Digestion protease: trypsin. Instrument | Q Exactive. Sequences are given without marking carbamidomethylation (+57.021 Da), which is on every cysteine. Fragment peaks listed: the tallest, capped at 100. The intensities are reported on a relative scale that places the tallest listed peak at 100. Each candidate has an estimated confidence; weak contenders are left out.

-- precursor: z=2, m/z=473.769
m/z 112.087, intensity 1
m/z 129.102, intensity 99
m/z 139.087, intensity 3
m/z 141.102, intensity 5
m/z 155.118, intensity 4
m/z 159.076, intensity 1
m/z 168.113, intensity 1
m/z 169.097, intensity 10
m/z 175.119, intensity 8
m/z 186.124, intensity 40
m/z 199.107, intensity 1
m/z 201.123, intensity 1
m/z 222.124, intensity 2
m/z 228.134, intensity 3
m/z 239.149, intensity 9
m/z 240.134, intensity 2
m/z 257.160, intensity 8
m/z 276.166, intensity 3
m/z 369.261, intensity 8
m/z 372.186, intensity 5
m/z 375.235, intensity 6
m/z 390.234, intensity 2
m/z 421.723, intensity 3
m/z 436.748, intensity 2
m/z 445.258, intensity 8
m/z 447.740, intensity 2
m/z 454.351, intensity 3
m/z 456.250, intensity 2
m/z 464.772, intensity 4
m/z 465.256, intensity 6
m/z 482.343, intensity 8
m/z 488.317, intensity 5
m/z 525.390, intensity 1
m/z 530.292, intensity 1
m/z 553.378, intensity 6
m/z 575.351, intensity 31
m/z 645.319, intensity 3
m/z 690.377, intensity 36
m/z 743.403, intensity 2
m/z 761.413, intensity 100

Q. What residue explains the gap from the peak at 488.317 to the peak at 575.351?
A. Difference 87.034, in line with serine (S) (residue mass 87.032).

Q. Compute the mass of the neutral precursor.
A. 945.523 Da. Working: subtract the proton mass 1.00728 from the m/z, then multiply by 2.

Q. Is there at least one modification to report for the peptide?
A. Modifications to report: none.

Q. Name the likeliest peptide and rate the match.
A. GKADSLVTR [0.99]

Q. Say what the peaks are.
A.
  112.09 immonium R-NH3
  168.11 b2-H2O
  169.10 b2-NH3
  175.12 y1
  186.12 b2
  201.12 int. SL
  239.15 b3-H2O
  240.13 b3-NH3
  257.16 b3
  276.17 y2
  372.19 b4
  375.24 y3
  436.75 y8-NH3^2
  445.26 y8^2
  465.26 precursor-NH3^2
  488.32 y4
  575.35 y5
  690.38 y6
  743.40 y7-H2O
  761.41 y7